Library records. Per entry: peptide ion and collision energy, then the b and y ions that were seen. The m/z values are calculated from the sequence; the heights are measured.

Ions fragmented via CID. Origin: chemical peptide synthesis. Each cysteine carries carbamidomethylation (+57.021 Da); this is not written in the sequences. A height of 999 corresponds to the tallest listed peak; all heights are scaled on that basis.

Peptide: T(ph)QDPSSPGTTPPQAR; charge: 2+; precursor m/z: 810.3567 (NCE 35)
246.156,10 = y2+
310.080,40 = b2+
374.215,10 = y3+
425.107,60 = b3+
462.749,10 = y9++
471.267,30 = y4+
568.320,999 = y5+
598.307,529 = y12++
609.192,20 = b5+
655.820,140 = y13++
669.368,200 = y6+
696.224,150 = b6+
719.850,20 = y14++
770.416,160 = y7+
793.276,150 = b7+
827.437,40 = y8+
924.490,689 = y9+
951.346,20 = b9+
1011.522,70 = y10+
1052.393,200 = b10+
1098.554,10 = y11+
1195.607,300 = y12+
1310.634,50 = y13+
1374.557,20 = b13+

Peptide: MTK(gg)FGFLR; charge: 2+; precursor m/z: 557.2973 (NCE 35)
175.119,80 = y1+
233.095,90 = b2+
246.650,10 = y4++
288.203,120 = y2+
320.184,10 = y5++
340.165,20 = b5++
413.699,30 = b6++
435.271,110 = y3+
441.253,779 = y6++
470.241,40 = b7++
475.233,460 = b3+
492.293,999 = y4+
622.302,230 = b4+
639.361,959 = y5+
679.323,90 = b5+
826.392,60 = b6+
881.499,340 = y6+
939.476,100 = b7+
982.547,110 = y7+

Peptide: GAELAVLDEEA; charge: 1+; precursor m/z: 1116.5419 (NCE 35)
442.230,30 = b5+
541.298,160 = b6+
576.251,20 = y5+
654.382,180 = b7+
675.320,50 = y6+
746.357,30 = y7+
769.409,130 = b8+
859.441,30 = y8+
898.452,430 = b9+
988.483,10 = y9+
1027.494,999 = b10+

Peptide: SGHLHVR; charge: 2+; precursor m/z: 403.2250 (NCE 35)
175.119,110 = y1+
274.187,100 = y2+
282.120,230 = b3+
331.198,999 = y5++
359.709,110 = y6++
395.204,140 = b4+
411.246,360 = y3+
524.330,440 = y4+
532.263,60 = b5+
631.331,100 = b6+
661.389,10 = y5+